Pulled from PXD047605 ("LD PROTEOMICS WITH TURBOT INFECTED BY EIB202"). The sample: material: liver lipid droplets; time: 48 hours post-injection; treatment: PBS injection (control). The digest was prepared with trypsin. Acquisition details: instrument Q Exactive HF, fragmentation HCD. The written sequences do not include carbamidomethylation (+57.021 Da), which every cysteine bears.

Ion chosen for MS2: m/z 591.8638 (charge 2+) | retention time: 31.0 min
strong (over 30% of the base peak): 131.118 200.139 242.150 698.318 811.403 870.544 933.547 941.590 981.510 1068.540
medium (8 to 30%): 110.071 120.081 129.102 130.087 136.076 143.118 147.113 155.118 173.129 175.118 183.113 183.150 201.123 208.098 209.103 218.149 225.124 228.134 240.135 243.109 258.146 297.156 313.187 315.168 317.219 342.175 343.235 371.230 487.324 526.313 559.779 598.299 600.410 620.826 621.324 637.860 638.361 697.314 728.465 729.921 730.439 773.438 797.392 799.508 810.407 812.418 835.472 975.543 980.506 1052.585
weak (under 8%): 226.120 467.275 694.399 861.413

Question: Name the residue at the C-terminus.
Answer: K (lysine).

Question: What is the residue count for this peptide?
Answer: 12 residues in total.

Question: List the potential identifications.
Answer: LQAAAQIGIVAK, firm

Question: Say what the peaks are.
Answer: 129.102 y1-H2O; 130.087 y1-NH3; 147.113 y1; 200.139 y2-H2O; 201.123 y2-NH3; 218.149 y2; 225.124 b2-NH3; 242.150 b2; 313.187 b3; 317.219 y3; 342.175 int QAAA; 487.324 y5; 600.410 y6; 728.465 y7; 799.508 y8; 870.544 y9; 941.590 y10
Probable co-eluting peptide: ISGLIYEETR, 2+, precursor 590.81. Ions: 175.118 y1; 258.146 b3; 371.230 b4; 697.314 y5; 980.506 y8